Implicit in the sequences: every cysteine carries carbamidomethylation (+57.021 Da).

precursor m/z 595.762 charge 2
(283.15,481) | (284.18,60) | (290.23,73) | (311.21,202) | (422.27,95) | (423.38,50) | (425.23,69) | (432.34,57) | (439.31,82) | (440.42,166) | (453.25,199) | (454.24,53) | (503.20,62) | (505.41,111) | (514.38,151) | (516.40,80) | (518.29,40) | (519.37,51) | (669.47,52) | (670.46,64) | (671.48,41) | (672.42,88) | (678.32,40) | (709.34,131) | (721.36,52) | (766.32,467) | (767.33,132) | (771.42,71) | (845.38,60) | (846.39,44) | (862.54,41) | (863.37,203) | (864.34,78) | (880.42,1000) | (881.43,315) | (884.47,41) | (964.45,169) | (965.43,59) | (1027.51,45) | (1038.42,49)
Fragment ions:
290.23 → y2 +DR
453.25 → y3 +Y
709.34 → y5 +QQ
766.32 → y6 +G
880.42 → y7 +N
1027.51 → y8 +F
514.38 → y8++
311.21 → b2 +YF
425.23 → b3 +N
862.54 → y7-H2O
863.37 → y7-NH3
505.41 → y8-H2O++
721.36 → b6-NH3
884.47 → b7-NH3
283.15 → a2
767.33 → y6 isotope
864.34 → y7-NH3 isotope
881.43 → y7 isotope
Peptide call: YFNGQQYDR
Certainty: 0.99
Other candidates: none in contention
PTMs: none
Intensity explained: 71%
Bonds covered: 6 of 8
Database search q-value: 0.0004
Protein match: Outer membrane lipoprotein BamD-like domain-containing protein (Bd2102, Q6MLB2)
Organism: Bdellovibrio bacteriovorus
Stretches of unproven order: D8-R9

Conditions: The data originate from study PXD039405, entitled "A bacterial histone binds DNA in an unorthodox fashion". Experimental condition: organism: Bdellovibrio bacteriovorus; material: cells; extract: sucrose gradient top fraction (soluble cytosolic proteins); method: LTQ Orbitrap Velos, CID, 120 min stepped gradient. The digestion used trypsin. Spectra were acquired by CID fragmentation. Fragment tolerance: 0.5 m/z.